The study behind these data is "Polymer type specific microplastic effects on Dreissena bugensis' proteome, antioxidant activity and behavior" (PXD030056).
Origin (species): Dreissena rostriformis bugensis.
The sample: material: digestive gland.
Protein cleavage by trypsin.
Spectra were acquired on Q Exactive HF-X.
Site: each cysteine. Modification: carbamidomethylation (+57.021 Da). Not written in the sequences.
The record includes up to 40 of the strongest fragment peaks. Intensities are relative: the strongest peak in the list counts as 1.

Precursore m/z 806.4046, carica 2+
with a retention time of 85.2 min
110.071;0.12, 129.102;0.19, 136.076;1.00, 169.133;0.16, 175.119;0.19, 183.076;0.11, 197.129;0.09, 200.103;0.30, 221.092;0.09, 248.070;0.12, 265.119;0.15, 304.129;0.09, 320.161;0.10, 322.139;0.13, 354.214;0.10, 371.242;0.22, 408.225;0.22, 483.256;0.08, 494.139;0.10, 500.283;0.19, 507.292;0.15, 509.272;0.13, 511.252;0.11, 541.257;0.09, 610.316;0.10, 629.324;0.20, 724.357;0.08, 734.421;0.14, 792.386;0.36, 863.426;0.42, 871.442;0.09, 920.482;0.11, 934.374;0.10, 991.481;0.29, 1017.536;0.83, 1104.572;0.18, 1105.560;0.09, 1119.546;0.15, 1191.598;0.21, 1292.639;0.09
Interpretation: VGYTSSPGEGGIVNFK, confident, 99%
Chemical formula: C72H110N18O24; Explained intensity: 51%; Bonds covered: 8 of 15; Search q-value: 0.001; From protein: Translocon-associated protein subunit beta (DPMN_114027, A0A9D4KIL4); Stretches of unproven order: V1-Y3, G8-E9, G10-I12, N14-K16
Explained peaks:
immonium Y: 136.076
y10: 1017.536
y3: 408.225
y12: 1191.598
a2: 129.102
y11: 1104.572
int. YT: 265.119
y4: 507.292
y7: 734.421
int. GYT: 322.139
y10++: 509.272
y9: 920.482
int. PGEGGI: 511.252
b3: 320.161
int. GYT-H2O: 304.129
int. GY: 221.092
y13: 1292.639